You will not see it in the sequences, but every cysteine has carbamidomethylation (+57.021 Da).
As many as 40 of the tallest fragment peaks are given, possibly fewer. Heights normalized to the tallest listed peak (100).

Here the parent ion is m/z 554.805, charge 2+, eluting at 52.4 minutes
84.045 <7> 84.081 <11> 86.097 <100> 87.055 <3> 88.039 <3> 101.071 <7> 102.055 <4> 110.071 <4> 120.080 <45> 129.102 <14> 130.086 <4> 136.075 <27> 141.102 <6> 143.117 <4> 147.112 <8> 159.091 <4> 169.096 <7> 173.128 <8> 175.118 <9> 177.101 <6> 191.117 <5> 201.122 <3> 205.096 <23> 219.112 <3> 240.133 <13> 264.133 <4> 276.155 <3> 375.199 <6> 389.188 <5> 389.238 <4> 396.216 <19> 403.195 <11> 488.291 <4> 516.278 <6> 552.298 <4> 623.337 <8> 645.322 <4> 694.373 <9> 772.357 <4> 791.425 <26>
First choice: FGLPAAYLEK - 99%
Mods: none | Chemical formula: C54H81N11O14 | Monoisotopic mass: 1107.5964 Da | Intensity explained: 83% | Bond coverage: 8 of 9 | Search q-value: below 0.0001 | Neutral mass: 1107.595 Da | Order taken from the database: F1-G2
Matched peaks:
84.045 <7>(immonium E-H2O) 84.081 <11>(immonium K-NH3) 86.097 <100>(immonium L/I) 87.055 <3>(none) 88.039 <3>(none) 101.071 <7>(none) 102.055 <4>(immonium E) 110.071 <4>(none) 120.080 <45>(immonium F) 129.102 <14>(y1-H2O) 130.086 <4>(y1-NH3) 136.075 <27>(immonium Y) 141.102 <6>(int PA-CO) 143.117 <4>(none) 147.112 <8>(y1) 159.091 <4>(none) 169.096 <7>(int PA) 173.128 <8>(none) 175.118 <9>(none) 177.101 <6>(a2) 191.117 <5>(none) 201.122 <3>(none) 205.096 <23>(b2) 219.112 <3>(none) 240.133 <13>(int PAA) 264.133 <4>(none) 276.155 <3>(y2) 375.199 <6>(none) 389.188 <5>(none) 389.238 <4>(y3) 396.216 <19>(y7 2+) 403.195 <11>(int PAAY) 488.291 <4>(none) 516.278 <6>(int PAAYL) 552.298 <4>(y4) 623.337 <8>(y5) 645.322 <4>(int PAAYLE) 694.373 <9>(y6) 772.357 <4>(none) 791.425 <26>(y7)

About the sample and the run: The sample analysed here came from Phaeodactylum tricornutum. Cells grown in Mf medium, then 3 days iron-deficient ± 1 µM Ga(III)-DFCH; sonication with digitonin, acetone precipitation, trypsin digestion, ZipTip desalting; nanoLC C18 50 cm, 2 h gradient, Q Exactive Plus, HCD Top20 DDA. Conditions of this sample: material: cells. The proteins had been digested by trypsin. Run on Q Exactive Plus.